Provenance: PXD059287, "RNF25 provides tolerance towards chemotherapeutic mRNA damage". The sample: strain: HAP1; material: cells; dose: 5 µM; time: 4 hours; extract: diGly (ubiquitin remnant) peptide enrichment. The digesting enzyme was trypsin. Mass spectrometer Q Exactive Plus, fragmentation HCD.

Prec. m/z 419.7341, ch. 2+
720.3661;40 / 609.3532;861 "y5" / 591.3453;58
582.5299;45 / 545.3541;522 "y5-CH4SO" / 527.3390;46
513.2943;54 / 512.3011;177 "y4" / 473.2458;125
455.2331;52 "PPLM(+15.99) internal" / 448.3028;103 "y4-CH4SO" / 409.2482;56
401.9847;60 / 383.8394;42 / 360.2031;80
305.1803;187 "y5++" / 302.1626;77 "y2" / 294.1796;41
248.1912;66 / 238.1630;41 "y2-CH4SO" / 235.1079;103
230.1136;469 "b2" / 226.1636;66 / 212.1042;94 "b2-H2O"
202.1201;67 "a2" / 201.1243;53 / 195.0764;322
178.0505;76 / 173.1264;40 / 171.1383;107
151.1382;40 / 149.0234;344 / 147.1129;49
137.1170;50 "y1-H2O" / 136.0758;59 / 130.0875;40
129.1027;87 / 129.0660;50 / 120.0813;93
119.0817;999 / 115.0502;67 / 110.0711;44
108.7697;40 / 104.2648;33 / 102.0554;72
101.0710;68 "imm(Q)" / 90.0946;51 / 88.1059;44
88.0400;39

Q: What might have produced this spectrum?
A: TQPPLM(+15.99)K(+8.01)
Certainty: good
Competing matches: nothing close

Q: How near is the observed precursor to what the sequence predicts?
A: The mass error is +3.2 ppm, as the calculated m/z is 419.7328.

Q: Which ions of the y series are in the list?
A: y2, y4 and y5.

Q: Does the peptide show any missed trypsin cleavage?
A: Count: 0.

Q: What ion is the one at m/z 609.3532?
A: m/z 609.3532 corresponds to y5, i.e. the last 5 residues (PPLMK), charge 1+.